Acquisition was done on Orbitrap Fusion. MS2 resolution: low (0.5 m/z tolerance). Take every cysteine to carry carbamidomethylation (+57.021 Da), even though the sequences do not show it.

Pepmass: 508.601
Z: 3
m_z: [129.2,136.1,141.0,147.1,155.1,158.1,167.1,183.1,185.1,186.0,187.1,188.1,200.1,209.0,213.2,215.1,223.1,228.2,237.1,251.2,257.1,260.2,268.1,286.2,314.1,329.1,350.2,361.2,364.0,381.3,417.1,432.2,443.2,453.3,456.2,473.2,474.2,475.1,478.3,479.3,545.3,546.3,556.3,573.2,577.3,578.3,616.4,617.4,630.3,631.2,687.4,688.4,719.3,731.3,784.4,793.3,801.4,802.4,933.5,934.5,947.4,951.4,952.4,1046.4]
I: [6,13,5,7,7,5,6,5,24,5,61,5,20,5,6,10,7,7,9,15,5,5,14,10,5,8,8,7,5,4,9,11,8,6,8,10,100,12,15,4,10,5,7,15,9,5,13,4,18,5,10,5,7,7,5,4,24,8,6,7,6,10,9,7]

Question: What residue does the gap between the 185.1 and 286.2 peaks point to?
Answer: The interval measures 101.1 and matches threonine (T), residue mass 101.0.

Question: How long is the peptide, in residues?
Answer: 14 amino acid residues.

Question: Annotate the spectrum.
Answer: 185.1 (y1+); 286.2 (y2+); 417.1 (y3+); 209.0 (y3++); 474.2 (y4+); 573.2 (y5+); 630.3 (y6+); 731.3 (y7+); 947.4 (y9+); 1046.4 (y10+); 228.2 (b2+); 478.3 (b4+); 577.3 (b5+); 793.3 (b7+); 951.4 (b9+); 167.1 (y1-H2O+); 268.1 (y2-H2O+); 456.2 (y4-H2O+); 556.3 (y5-NH3+); 933.5 (b9-H2O+); 545.3 (b11-H2O++); 200.1 (a2+); 475.1 (y4+ 13C); 479.3 (b4+ 13C); 578.3 (b5+ 13C); 631.2 (y6+ 13C)

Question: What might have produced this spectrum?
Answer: NLLHVTDTGVGMTR(+10.01) 99%

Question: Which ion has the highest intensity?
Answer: Peak at m/z 474.2, assigned y4+: the last 4 residues (GMTR), charge 1+.

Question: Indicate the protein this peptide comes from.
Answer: Endoplasmin (HSP90B1, P14625), residues 143 to 156.

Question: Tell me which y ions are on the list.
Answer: y1, y2, y3, y4, y5, y6, y7, y9 and y10.